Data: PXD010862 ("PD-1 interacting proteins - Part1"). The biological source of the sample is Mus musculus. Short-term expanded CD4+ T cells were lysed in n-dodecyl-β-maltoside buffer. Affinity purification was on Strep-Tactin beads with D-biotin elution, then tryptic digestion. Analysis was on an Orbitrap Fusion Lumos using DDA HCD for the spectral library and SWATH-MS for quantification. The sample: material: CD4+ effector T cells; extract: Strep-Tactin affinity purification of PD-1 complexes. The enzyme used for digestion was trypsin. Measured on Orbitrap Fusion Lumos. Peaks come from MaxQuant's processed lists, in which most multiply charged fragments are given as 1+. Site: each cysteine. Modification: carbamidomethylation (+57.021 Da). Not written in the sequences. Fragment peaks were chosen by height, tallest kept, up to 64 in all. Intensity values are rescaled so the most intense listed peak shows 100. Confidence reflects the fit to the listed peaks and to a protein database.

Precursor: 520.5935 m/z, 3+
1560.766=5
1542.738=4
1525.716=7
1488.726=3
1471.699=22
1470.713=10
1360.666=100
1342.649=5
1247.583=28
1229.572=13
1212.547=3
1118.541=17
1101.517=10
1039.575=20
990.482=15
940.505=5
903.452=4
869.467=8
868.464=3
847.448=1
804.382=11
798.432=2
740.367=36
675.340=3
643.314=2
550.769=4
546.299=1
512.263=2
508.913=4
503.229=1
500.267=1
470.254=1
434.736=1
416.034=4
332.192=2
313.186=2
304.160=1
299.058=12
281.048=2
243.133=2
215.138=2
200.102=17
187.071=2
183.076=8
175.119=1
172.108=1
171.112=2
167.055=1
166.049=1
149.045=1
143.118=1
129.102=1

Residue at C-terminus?
R (arginine).

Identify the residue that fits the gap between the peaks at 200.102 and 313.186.
The gap amounts to 113.084; the matching residue is leucine or isoleucine (L/I) at residue mass 113.084.

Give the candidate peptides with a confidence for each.
AQLEQSVEENKER
Match confidence: 0.99

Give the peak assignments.
172.11 (a2); 175.12 (y1); 183.08 (b2-NH3); 200.10 (b2); 215.14 (internal LE-CO); 243.13 (internal LE); 304.16 (y2); 313.19 (b3); 546.30 (y4); 550.77 (y9-H2O 2+); 675.34 (y5); 804.38 (y6); 903.45 (y7); 990.48 (y8); 1101.52 (y9-NH3); 1118.54 (y9); 1229.57 (y10-H2O); 1247.58 (y10); 1342.65 (y11-H2O); 1360.67 (y11); 1470.71 (y12-H2O); 1471.70 (y12-NH3); 1488.73 (y12)

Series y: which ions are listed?
y1, y2, y4, y5, y6, y7, y8, y9, y10, y11 and y12.

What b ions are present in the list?
b2 and b3.